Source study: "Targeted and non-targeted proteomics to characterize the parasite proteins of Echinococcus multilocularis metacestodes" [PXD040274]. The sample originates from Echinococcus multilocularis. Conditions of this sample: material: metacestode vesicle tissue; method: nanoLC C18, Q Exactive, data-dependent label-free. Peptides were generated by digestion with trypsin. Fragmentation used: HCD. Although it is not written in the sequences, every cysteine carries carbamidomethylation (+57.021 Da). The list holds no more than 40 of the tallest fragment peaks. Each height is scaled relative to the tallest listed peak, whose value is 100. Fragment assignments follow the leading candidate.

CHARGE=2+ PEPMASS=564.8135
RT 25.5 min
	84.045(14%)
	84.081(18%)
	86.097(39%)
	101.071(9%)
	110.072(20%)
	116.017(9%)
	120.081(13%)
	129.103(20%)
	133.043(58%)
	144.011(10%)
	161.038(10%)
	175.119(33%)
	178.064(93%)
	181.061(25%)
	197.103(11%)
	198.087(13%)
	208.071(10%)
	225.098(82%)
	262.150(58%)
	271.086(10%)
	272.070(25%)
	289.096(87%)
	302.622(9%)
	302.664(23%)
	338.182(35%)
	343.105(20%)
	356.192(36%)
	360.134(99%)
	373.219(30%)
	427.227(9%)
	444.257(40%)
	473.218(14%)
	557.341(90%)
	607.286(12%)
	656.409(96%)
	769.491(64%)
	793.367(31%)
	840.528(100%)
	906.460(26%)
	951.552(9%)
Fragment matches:
175.119	y1
373.219	y3
444.257	y4
557.341	y5
656.409	y6
769.491	y7
840.528	y8
289.096	b2
360.134	b3
473.218	b4
356.192	y3-NH3
427.227	y4-NH3
271.086	b2-H2O
272.070	b2-NH3
343.105	b3-NH3
133.043	a1
84.045	immonium Q-NH3
86.097	immonium L/I
101.071	immonium Q
Proposed sequence: CQALVLAPTR
Chance of being right: 99%
Runners-up: nothing close
Mods: only the fixed ones | Elemental formula: C48H85N15O14S | Calculated mass: 1127.6121 Da | Precursor mass error: +0.3 ppm | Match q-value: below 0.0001 | Protein's organism: Echinococcus multilocularis | Measured neutral mass: 1127.612 Da | Residues whose order the peaks leave open: C1-Q2, P8-T9